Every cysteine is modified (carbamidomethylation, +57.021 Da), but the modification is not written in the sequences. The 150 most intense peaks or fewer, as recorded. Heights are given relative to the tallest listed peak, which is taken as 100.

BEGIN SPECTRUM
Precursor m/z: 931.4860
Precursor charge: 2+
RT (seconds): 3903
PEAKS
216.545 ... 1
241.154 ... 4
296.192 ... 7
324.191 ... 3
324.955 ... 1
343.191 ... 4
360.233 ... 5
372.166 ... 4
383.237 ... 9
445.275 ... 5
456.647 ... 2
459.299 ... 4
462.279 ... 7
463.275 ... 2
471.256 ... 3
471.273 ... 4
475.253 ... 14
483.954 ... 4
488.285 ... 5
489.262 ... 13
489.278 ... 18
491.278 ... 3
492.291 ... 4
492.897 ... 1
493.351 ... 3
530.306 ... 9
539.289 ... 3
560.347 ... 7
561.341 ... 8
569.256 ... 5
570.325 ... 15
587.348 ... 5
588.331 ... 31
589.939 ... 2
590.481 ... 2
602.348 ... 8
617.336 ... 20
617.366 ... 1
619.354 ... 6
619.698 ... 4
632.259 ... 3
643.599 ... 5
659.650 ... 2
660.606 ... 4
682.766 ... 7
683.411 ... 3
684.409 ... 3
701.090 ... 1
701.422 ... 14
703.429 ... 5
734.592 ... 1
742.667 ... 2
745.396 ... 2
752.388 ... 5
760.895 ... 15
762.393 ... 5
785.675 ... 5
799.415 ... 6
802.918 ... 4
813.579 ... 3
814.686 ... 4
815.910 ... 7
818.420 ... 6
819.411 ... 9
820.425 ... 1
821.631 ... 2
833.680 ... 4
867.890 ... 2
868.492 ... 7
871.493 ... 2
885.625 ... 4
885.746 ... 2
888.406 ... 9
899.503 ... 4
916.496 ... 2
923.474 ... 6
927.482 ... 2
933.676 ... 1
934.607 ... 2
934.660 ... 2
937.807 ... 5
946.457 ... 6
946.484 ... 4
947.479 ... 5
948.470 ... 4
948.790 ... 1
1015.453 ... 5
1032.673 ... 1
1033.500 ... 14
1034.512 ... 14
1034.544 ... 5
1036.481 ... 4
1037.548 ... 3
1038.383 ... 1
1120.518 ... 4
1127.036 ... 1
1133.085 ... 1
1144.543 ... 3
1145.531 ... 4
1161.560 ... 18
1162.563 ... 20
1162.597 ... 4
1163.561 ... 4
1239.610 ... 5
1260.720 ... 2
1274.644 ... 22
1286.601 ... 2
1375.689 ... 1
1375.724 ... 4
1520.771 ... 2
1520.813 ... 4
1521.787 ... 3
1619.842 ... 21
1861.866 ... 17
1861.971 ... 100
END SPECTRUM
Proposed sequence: EIVFVIQSQSNSFHVK
P(correct): 99%
Modifications: none
Chemical formula: C85H132N22O25
Calculated monoisotopic mass: 1860.9734 Da
Ions assigned: 324.191 b3-H2O, 372.166 SFH internal, 383.237 y3, 471.256 b4-H2O, 488.285 FVIQ internal, 489.278 b4, 530.306 y4, 570.325 b5-H2O, 588.331 b5, 617.336 y5, 683.411 b6-H2O, 701.422 b6, 752.388 y13-NH3^2+, 760.895 y13^2+, 818.420 y7, 899.503 b8-NH3, 916.496 b8, 946.484 y8, 947.479 y8 iso1, 1033.500 y9, 1034.512 y9 iso1, 1144.543 y10-NH3, 1161.560 y10, 1162.563 y10 iso1, 1163.561 y10 iso2, 1274.644 y11, 1520.771 y13, 1521.787 y13 iso1, 1619.842 y14, 1861.971 precursor

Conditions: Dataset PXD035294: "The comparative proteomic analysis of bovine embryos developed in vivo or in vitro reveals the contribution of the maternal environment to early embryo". Organism: Bos taurus. The study compares the proteome of bovine embryos developed in vivo (recovered from superovulated, inseminated donors) with embryos produced in vitro, to assess the maternal contribution to early development. Pools of 4 grade-1 embryos at five stages (4-6 cell, 8-12 cell, morula, compact morula, blastocyst) were analysed by label-free quantitative nanoLC-MS/MS, with 3-4 pools per origin and stage. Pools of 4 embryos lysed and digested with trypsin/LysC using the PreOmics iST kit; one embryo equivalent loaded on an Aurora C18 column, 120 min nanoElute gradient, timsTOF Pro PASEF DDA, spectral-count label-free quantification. Sample conditions: material: pool of 4 embryos; time: 8-12 cell stage. Digestion enzyme: trypsin. The peptides were measured on timsTOF.